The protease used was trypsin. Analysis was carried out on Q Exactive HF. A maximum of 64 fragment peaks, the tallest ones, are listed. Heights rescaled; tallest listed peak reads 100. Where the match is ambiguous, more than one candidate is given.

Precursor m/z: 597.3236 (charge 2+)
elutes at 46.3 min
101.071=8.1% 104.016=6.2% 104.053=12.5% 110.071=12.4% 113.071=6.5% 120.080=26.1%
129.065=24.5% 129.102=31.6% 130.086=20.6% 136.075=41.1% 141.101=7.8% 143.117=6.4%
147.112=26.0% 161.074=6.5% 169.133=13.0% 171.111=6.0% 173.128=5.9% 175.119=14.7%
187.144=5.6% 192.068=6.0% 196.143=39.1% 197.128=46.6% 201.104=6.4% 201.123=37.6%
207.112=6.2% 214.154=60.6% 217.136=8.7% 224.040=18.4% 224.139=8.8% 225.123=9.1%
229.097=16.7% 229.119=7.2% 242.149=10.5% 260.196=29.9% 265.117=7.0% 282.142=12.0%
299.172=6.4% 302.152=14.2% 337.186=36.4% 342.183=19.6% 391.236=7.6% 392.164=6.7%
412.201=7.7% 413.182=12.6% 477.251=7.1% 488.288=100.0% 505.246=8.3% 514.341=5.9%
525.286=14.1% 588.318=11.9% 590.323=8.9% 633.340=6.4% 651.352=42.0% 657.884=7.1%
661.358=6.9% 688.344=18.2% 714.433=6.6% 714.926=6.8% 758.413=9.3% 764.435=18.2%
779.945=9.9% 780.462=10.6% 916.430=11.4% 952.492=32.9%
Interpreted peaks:
ion	m/z
y1	147.112
y2	260.196
y3	391.236
y4	488.288
y5	651.352
y6	764.435
y8	952.492
b2	242.149
b3	299.172
y1-H2O	129.102
y1-NH3	130.086
b2-H2O	224.139
b2-NH3	225.123
b3-NH3	282.142
b4-H2O	412.201
b4-NH3	413.182
b5-H2O	525.286
b6-H2O	688.344
b8-H2O	916.430
a1	101.071
a2	214.154
parent-H2O^2	588.318
internal IG-CO	143.117
internal IG	171.111
internal IGM	302.152
internal PML	342.183
internal YPM	392.164
internal MIYP	505.246
immonium M	104.053
immonium Y	136.075
Candidates, best first: {"QIGMIYPMLK": 0.99}
Precursor mass error: -1.8 ppm; Matched intensity: 58%; Bonds covered: 8 of 9; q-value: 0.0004; Neutral mass: 1192.633 Da